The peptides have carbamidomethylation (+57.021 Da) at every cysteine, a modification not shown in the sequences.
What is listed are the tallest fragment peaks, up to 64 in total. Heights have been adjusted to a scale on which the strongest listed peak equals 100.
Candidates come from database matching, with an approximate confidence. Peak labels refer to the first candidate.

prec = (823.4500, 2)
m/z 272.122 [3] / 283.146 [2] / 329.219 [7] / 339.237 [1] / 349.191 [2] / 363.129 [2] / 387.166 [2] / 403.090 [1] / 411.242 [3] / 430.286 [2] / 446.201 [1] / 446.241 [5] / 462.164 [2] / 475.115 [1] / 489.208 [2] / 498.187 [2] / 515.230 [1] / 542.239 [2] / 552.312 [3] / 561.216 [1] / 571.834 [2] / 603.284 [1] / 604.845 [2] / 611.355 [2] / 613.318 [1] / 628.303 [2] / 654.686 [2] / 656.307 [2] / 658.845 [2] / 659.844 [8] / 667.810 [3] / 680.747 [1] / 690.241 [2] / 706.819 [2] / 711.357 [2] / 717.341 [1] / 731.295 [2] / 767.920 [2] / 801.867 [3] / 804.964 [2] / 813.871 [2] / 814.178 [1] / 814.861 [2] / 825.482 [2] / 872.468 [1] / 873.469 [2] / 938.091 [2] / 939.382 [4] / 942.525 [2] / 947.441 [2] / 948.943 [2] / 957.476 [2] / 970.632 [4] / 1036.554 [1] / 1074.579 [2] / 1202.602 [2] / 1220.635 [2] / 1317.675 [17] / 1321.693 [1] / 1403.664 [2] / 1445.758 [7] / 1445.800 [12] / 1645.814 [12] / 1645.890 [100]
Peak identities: 446.241 -> y4, 872.468 -> y8, 1220.635 -> y11 +GQY, 1317.675 -> y12 +P, 1445.758 -> y13 +K, 329.219 -> b3 +SLK, 611.355 -> b6 +PGQ, 1202.602 -> y11-H2O, 1645.890 -> parent
Call: SLKPGQYN[Deamidated]LVVEAAR - 35%

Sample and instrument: Species of origin: Caulobacter vibrioides NA1000. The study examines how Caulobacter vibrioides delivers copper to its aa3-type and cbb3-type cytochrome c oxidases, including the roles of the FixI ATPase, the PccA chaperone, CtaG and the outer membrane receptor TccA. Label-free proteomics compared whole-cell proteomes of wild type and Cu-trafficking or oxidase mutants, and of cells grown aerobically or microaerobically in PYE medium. Sample details: strain: NA1000; material: whole cells. The digest was prepared with trypsin. MS/MS acquired on timsTOF Pro.